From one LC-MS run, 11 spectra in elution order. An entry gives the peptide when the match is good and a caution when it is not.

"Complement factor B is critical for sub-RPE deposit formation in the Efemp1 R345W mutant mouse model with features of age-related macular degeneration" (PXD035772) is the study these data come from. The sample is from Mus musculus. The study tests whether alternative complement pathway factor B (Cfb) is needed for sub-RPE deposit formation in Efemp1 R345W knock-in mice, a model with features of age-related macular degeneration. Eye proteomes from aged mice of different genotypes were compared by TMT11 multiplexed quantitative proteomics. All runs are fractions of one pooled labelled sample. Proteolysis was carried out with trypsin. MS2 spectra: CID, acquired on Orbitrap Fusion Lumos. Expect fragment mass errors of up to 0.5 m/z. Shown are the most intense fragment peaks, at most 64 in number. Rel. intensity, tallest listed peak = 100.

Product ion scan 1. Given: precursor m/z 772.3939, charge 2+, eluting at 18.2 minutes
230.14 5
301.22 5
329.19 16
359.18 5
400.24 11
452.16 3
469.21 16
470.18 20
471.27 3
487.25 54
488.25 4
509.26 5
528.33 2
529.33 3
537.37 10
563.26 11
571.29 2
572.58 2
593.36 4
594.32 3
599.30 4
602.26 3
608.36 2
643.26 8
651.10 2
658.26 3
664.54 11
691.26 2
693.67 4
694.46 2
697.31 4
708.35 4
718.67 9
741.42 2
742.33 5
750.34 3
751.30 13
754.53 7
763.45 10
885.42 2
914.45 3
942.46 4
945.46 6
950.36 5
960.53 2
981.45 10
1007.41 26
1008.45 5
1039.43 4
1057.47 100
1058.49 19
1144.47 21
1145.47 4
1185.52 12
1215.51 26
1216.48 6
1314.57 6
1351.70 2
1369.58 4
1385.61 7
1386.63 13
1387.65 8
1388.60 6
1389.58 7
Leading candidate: (+229.16)-VAHGGTW(+3.99)DQPSR (highly likely)
Annotated peaks: [(301.22, "a1"), (329.19, "b1"), (359.18, "y3"), (400.24, "b2"), (469.21, "y4-H2O"), (470.18, "y4-NH3"), (471.27, "y4-NH3 isotope"), (487.25, "y4"), (488.25, "y4 isotope"), (509.26, "a3"), (537.37, "b3"), (594.32, "b4"), (602.26, "y5"), (608.36, "y11^2"), (763.45, "p-H2O^2"), (914.45, "a7"), (942.46, "b7"), (950.36, "y8"), (1007.41, "y9"), (1008.45, "y9 isotope"), (1039.43, "b8-H2O"), (1057.47, "b8"), (1058.49, "b8 isotope"), (1144.47, "y10"), (1145.47, "y10 isotope"), (1185.52, "b9"), (1215.51, "y11"), (1216.48, "y11 isotope"), (1351.70, "b11-H2O"), (1369.58, "b11")]

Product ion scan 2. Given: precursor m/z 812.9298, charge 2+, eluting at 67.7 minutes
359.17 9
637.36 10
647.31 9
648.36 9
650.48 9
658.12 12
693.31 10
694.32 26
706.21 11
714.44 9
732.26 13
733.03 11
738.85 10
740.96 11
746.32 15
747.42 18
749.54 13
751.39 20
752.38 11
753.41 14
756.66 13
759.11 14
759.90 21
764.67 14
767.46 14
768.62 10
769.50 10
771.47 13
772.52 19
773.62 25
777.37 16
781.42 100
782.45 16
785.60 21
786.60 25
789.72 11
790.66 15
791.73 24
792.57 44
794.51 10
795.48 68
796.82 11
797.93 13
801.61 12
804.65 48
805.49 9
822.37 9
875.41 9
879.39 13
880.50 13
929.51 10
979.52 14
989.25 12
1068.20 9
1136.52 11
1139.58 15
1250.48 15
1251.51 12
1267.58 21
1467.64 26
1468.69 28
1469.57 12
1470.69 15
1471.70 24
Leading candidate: (+229.16)-EQC(+57.02)VQNFNK(+229.16) (more likely than not)
Annotated peaks: [(359.17, "b1"), (637.36, "y3"), (647.31, "b3"), (746.32, "b4"), (751.39, "y4"), (752.38, "y4 isotope"), (879.39, "y5")]

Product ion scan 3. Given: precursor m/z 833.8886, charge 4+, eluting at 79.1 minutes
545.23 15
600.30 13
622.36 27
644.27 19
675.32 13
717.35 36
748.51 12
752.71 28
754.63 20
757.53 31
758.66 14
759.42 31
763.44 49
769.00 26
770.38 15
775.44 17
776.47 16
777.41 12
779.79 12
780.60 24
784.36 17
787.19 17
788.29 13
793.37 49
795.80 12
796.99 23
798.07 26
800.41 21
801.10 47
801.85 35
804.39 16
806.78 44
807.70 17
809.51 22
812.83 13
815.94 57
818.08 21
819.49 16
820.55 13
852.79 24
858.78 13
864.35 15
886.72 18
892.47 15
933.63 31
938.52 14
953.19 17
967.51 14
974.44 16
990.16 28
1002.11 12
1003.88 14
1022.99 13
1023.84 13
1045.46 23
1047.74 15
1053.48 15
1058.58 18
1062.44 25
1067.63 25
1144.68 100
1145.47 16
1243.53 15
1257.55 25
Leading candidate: (+229.16)-GEEVDQSAPEQEQPATVSHEEEQASTIR with a sodium ion in place of a proton (+21.982 Da) (unlocalised) (about even)
Annotated peaks: [(545.23, "b3"), (644.27, "b4"), (675.32, "y6"), (759.42, "b5"), (763.44, "y20^3"), (804.39, "y7"), (933.63, "y8"), (967.51, "y17^2"), (974.44, "b7 or b16^2"), (1045.46, "b8"), (1062.44, "y9"), (1067.63, "b18^2"), (1144.68, "y20^2")]

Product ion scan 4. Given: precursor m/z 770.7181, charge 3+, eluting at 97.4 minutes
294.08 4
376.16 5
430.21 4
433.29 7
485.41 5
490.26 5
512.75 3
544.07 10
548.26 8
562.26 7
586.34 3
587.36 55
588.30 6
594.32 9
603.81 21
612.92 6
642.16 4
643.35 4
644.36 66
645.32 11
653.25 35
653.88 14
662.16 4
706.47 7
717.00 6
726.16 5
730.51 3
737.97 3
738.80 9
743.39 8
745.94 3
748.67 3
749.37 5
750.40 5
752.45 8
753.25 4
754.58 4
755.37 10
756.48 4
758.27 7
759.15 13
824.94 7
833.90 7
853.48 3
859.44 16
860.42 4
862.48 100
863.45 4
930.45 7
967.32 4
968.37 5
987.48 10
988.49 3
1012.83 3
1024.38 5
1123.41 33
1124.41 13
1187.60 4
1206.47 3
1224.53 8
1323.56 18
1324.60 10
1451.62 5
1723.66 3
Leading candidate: (+229.16)-EDQW(+31.99)M(+15.99)GVTVQSQGPGGK(+229.16) (highly likely)
Annotated peaks: [(376.16, "y1"), (430.21, "y7^2"), (433.29, "y2"), (490.26, "y3"), (544.07, "y9^2"), (587.36, "y4"), (588.30, "y4 isotope"), (594.32, "y10^2"), (603.81, "b8-H2O^2"), (612.92, "b8^2"), (644.36, "y5"), (645.32, "y5 isotope"), (653.25, "b9-H2O^2"), (745.94, "y13^2"), (755.37, "y6-NH3"), (756.48, "y6-NH3 isotope"), (824.94, "b12-H2O^2"), (833.90, "b12^2"), (853.48, "b13-H2O^2"), (859.44, "y7"), (860.42, "y7 isotope"), (862.48, "b13^2"), (930.45, "b15-H2O^2"), (967.32, "b5"), (987.48, "y8"), (988.49, "y8 isotope"), (1024.38, "b6"), (1123.41, "b7"), (1124.41, "b7 isotope"), (1187.60, "y10"), (1206.47, "b8-H2O"), (1224.53, "b8"), (1323.56, "b9"), (1324.60, "b9 isotope"), (1451.62, "b10"), (1723.66, "b13")]

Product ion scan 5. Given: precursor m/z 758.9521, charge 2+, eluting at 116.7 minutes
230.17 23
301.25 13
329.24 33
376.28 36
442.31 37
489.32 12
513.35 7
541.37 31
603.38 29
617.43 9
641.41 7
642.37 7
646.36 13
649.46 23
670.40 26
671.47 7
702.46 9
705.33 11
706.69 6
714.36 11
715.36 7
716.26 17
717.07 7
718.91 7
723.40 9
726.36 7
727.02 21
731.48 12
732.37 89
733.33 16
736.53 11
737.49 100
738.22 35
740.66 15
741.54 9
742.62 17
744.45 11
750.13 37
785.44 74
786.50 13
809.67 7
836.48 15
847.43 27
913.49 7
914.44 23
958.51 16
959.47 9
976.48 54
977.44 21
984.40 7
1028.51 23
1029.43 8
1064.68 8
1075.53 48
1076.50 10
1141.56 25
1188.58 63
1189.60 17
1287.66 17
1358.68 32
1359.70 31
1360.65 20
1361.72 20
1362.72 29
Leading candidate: (+229.16)-VLVEDENIK(+229.16) (almost certain)
Annotated peaks: [(301.25, "a1"), (329.24, "b1"), (376.28, "y1"), (442.31, "b2"), (489.32, "y2"), (513.35, "a3"), (541.37, "b3"), (603.38, "y3"), (670.40, "b4"), (671.47, "b4 isotope"), (714.36, "y4-H2O"), (732.37, "y4"), (733.33, "y4 isotope"), (750.13, "p-H2O^2"), (785.44, "b5"), (786.50, "b5 isotope"), (847.43, "y5"), (914.44, "b6"), (958.51, "y6-H2O"), (976.48, "y6"), (977.44, "y6 isotope"), (1028.51, "b7"), (1029.43, "b7 isotope"), (1075.53, "y7"), (1076.50, "y7 isotope"), (1141.56, "b8"), (1188.58, "y8"), (1189.60, "y8 isotope")]

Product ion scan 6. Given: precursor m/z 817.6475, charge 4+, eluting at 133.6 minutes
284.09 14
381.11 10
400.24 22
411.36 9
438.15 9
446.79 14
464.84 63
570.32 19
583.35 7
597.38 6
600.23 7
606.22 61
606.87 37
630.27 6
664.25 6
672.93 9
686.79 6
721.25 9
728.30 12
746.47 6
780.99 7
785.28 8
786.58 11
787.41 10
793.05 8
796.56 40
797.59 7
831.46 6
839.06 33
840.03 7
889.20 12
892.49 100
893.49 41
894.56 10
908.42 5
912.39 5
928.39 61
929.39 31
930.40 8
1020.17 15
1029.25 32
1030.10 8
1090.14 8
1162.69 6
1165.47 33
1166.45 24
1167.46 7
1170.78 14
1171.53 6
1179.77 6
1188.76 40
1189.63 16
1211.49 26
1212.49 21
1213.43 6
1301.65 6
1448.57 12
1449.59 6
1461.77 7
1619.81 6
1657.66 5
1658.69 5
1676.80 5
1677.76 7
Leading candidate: (+229.16)-GLP(+15.99)GPPGAP(+15.99)GPQGFQGPPGEPGEPGGSGPM(+15.99)GPR (less likely); alternatively (+229.16)-GLP(+15.99)GPPGAP(+15.99)GPQGFQGPPGEPGEP(+15.99)GGSGPMGPR (less likely); alternatively (+229.16)-GLP(+15.99)GPPGAP(+15.99)GPQGFQGPPGEPGEPGGSGP(+15.99)MGPR (less likely); alternatively (+229.16)-GLP(+15.99)GPPGAP(+15.99)GPQGFQGPPGEPGEPGGSGPMGP(+15.99)R (less likely)
Annotated peaks (best match): [(400.24, "b2"), (411.36, "b7^2"), (446.79, "b8^2"), (464.84, "y10^2"), (570.32, "b4"), (606.22, "y13^2"), (630.27, "y6"), (672.93, "b13^2"), (796.56, "y17^2"), (831.46, "y9"), (839.06, "b16^2"), (889.20, "y19^2"), (892.49, "b8"), (893.49, "b8 isotope"), (928.39, "y10"), (929.39, "y10 isotope"), (1020.17, "b20-H2O^2"), (1029.25, "b20^2"), (1170.78, "b23^2"), (1188.76, "y25^2"), (1211.49, "y13"), (1212.49, "y13 isotope"), (1619.81, "b15"), (1676.80, "b16"), (1677.76, "b16 isotope")]

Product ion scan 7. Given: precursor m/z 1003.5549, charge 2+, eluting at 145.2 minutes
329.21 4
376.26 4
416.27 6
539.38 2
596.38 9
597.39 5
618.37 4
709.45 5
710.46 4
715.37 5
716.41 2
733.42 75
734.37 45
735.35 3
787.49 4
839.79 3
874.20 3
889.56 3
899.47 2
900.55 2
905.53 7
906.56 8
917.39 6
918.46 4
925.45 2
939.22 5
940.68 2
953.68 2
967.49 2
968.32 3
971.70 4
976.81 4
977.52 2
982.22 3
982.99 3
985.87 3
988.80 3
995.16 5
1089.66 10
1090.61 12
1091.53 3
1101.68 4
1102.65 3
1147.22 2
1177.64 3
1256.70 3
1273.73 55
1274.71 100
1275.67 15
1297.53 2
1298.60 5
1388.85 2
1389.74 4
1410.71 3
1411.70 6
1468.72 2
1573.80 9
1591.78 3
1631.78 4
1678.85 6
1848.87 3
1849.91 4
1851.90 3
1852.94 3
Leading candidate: (+229.16)-VSW(+15.99)DPSPSPVLGYK(+229.16) (highly likely)
Annotated peaks: [(329.21, "b1"), (376.26, "y1"), (416.27, "b2"), (539.38, "y2"), (596.38, "y3"), (618.37, "b3"), (709.45, "y4"), (715.37, "b4-H2O"), (716.41, "b4-H2O isotope"), (733.42, "b4"), (734.37, "b4 isotope"), (889.56, "a6"), (899.47, "b6-H2O"), (905.53, "y6"), (917.39, "b6"), (918.46, "b6 isotope"), (1089.66, "y8"), (1101.68, "b8"), (1102.65, "b8 isotope"), (1256.70, "y10-NH3"), (1273.73, "y10"), (1297.53, "b10"), (1388.85, "y11"), (1410.71, "b11"), (1573.80, "y12-NH3")]

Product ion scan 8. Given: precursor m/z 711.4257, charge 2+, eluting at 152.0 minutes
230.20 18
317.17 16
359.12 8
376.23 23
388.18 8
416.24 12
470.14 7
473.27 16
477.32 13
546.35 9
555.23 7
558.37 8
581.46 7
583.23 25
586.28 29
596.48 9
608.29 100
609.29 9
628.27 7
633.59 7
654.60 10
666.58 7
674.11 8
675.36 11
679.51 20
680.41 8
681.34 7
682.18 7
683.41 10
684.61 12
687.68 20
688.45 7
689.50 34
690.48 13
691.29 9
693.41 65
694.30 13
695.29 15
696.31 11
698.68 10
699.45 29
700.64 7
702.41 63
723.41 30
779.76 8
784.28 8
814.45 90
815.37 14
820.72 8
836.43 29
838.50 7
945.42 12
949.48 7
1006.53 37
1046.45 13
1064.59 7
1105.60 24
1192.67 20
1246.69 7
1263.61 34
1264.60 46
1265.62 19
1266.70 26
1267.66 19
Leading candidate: (+229.16)-SVGLLDMTK(+229.16) (almost certain)
Annotated peaks: [(317.17, "b1"), (359.12, "y1-NH3"), (376.23, "y1"), (388.18, "a2"), (416.24, "b2"), (473.27, "b3"), (477.32, "y2"), (558.37, "a4"), (586.28, "b4"), (608.29, "y3"), (609.29, "y3 isotope"), (699.45, "b5"), (700.64, "b5 isotope"), (702.41, "p-H2O^2"), (723.41, "y4"), (814.45, "b6"), (815.37, "b6 isotope"), (836.43, "y5"), (945.42, "b7"), (949.48, "y6"), (1006.53, "y7"), (1046.45, "b8"), (1105.60, "y8")]

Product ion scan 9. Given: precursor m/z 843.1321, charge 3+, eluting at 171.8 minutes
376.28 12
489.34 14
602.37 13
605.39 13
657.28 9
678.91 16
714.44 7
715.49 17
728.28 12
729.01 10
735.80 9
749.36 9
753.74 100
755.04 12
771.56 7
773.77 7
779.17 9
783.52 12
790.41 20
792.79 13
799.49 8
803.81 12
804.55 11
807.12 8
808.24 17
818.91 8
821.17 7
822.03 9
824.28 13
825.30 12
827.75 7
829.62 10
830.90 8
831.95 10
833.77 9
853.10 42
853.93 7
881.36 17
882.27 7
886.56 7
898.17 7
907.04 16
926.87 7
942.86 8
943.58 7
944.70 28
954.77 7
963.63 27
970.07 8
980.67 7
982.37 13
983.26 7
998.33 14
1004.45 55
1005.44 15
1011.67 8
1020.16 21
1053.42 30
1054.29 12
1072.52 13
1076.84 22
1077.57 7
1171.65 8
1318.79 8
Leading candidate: (+229.16)-QAGGNPW(+3.99)HQFVENNLILK(+229.16) (highly likely)
Annotated peaks: [(376.28, "y1"), (489.34, "y2"), (602.37, "y3"), (605.39, "b9^2"), (657.28, "b5"), (678.91, "b10^2"), (715.49, "y4"), (728.28, "b11^2"), (783.52, "y11-H2O^2"), (792.79, "b12^2 or y11^2"), (829.62, "y5"), (907.04, "b14^2"), (943.58, "y6"), (963.63, "b15^2"), (1020.16, "b16^2"), (1053.42, "a8"), (1072.52, "y7"), (1076.84, "b17^2 or y17-H2O^2"), (1171.65, "y8"), (1318.79, "y9")]

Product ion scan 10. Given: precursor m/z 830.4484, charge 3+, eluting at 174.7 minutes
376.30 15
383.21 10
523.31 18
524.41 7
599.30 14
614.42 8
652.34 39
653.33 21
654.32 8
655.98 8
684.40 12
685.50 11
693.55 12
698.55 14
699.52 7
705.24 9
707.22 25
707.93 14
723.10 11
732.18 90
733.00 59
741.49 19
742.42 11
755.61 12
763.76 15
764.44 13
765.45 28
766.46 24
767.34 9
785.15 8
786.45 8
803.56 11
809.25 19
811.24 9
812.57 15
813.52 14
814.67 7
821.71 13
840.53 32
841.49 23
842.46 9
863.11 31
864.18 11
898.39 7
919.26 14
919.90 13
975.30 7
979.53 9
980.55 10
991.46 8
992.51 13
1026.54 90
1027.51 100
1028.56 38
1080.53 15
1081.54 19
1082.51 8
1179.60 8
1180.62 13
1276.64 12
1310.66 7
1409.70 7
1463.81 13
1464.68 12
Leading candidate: (+229.16)-AVN(+0.98)VAGVGEPGEVTDVIEM(+15.99)K(+229.16) (highly likely)
Annotated peaks: [(376.30, "y1"), (383.21, "y4^2 or b2-NH3"), (523.31, "y2"), (524.41, "y2 isotope"), (614.42, "b4"), (652.34, "y3"), (653.33, "y3 isotope"), (655.98, "b12^2"), (705.24, "b13^2"), (732.18, "y11^2"), (765.45, "y4"), (863.11, "b16^2"), (898.39, "b8"), (979.53, "y6"), (1027.51, "b9"), (1028.56, "b9 isotope"), (1080.53, "y7"), (1179.60, "y8"), (1310.66, "b12"), (1409.70, "b13")]

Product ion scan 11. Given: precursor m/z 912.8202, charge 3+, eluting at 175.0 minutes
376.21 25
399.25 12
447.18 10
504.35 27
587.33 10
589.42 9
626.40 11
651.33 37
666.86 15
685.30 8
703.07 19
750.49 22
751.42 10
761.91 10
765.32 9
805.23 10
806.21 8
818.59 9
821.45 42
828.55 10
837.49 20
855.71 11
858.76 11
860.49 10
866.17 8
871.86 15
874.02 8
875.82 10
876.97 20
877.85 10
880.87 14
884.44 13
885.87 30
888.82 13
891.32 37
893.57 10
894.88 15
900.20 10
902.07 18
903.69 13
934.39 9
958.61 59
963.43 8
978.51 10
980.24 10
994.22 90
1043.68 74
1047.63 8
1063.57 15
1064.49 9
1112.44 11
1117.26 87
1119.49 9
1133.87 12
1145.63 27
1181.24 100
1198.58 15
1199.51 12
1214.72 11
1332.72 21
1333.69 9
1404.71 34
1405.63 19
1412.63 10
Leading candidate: (+229.16)-HLLGDTNYAW(+3.99)PTAEIAVM(+15.99)GAK(+229.16) (highly likely)
Annotated peaks: [(376.21, "y1"), (447.18, "y2"), (504.35, "y3"), (651.33, "y4"), (666.86, "y11^2"), (703.07, "b10^2"), (750.49, "y5"), (761.91, "y12^2"), (765.32, "b5"), (821.45, "y6"), (828.55, "b13-H2O^2"), (837.49, "b13^2"), (902.07, "b14^2"), (934.39, "y7"), (958.61, "b15^2"), (963.43, "b7-NH3"), (994.22, "b16^2"), (1043.68, "b17^2"), (1063.57, "y8"), (1064.49, "y8 isotope"), (1117.26, "b18^2"), (1145.63, "b19^2"), (1181.24, "b20^2"), (1214.72, "b9"), (1332.72, "y11"), (1333.69, "y11 isotope"), (1404.71, "b10"), (1405.63, "b10 isotope")]